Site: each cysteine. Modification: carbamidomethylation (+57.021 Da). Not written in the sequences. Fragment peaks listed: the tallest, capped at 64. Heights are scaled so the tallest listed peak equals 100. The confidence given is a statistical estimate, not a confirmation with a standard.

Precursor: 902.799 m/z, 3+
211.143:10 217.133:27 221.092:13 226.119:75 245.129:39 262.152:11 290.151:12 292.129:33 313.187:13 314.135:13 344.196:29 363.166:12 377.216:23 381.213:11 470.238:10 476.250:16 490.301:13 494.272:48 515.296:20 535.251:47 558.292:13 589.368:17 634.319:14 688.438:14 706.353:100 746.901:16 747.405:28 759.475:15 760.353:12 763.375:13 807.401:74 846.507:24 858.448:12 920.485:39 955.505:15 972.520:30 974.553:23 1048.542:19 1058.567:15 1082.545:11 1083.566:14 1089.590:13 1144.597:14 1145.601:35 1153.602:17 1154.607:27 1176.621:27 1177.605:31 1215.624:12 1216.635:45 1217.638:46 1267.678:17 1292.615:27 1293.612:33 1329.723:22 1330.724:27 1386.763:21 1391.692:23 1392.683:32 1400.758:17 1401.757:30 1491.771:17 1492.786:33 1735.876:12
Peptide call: IVKDAGYPQPFVVDEQLTPDATFR
Assignment confidence: 0.90
Modifications: none; Calculated mass: 2705.3701 Da; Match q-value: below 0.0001; Order taken from the database: I1-Y7, P8-Q9, P10-F11, D14-E15, P19-D20, A21-R24
Fragment matches:
y6	706.353
y7	807.401
y4	494.272
b11 iso1	1217.638
b11	1216.635
y8	920.485
y11 iso1	1293.612
int AGY	292.129
b9	972.520
int PFV	344.196
b7	747.405
y11	1292.615
y12	1391.692
y9	1048.542
int PFVVD	558.292
int TPD	314.135
int PQPF	470.238

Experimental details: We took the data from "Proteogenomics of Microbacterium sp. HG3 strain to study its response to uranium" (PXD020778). Taxon: Microbacterium sp. Sample details: strain: HG3. Digestion was done with trypsin. The experiment used Q Exactive HF as its mass spectrometer.